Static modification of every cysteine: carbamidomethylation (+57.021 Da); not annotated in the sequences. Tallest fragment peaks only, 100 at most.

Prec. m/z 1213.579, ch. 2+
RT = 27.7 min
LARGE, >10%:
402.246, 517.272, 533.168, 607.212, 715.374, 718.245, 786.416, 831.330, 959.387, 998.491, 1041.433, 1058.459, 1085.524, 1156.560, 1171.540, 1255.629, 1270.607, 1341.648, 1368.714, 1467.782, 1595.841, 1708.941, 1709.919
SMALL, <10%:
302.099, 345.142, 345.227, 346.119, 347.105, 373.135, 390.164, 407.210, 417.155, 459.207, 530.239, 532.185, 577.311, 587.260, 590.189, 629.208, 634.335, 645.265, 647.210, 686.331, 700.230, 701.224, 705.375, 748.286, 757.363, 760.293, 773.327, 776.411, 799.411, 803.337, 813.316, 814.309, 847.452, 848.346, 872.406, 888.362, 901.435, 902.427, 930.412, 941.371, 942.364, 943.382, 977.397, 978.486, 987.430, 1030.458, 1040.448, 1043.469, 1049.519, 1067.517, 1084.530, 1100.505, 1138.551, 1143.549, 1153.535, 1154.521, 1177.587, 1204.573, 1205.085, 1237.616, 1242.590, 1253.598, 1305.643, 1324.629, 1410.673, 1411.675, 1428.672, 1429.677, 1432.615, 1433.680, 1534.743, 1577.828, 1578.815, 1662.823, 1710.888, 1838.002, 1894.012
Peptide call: ADDACGQLQVIVASPDAPTN[Deamidated]GLGR
Conf.: firm
Elemental formula: C100H164N30O38S
Monoisotopic mass: 2425.1544 Da
Matched intensity: 81%
Protein: Uncharacterized protein (MXAN_7212, Q1CW98)
Precursor neutral mass: 2425.143 Da
Order not fixed by the main ion series: A1-D3, P18-T19, L22-R24
Interpreted peaks: 998.491 (y10) | 1156.560 (y12) | 1255.629 (y13) | 1085.524 (y11) | 1368.714 (y14) | 402.246 (y4) | 715.374 (y7) | 1058.459 (b10) | 786.416 (y8) | 1467.782 (y15) | 1595.841 (y16) | 831.330 (b8) | 959.387 (b9) | 1171.540 (b11) | 718.245 (b7) | 1270.607 (b12) | 1041.433 (b10-NH3) | 517.272 (y5) | 1341.648 (b13) | 533.168 (b5) | 346.119 (int. CGQ) | 1154.521 (b11-NH3) | 1578.815 (y16-NH3) | 1429.677 (b14 M+1) | 1428.672 (b14) | 1205.085 (precursor-H2O(2+) M+1) | 942.364 (b9-NH3) | 1894.012 (y19) | 1040.448 (b10-H2O) | 813.316 (b8-H2O) | 814.309 (b8-NH3) | 701.224 (b7-NH3) | 700.230 (b7-H2O) | 1138.551 (y12-H2O) | 302.099 (b3) | 901.435 (y9) | 941.371 (b9-H2O) | 373.135 (b4) | 1411.675 (b14-H2O M+1) | 1153.535 (b11-H2O) | 1204.573 (precursor-H2O(2+)) | 1030.458 (a10) | 345.142 (a4) | 347.105 (int. DAC) | 1410.673 (b14-H2O) | 1067.517 (y11-H2O) | 1577.828 (y16-H2O) | 590.189 (b6) | 1143.549 (a11) | 345.227 (y3) | 1324.629 (b13-NH3) | 1237.616 (y13-H2O) | 803.337 (a8) | 417.155 (int. ACGQ)

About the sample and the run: The specimen is from Myxococcus xanthus DK 1622. Sample conditions: strain: DK1622 background; material: cells. The sample was digested using trypsin. Setup: Orbitrap Exploris 480, HCD.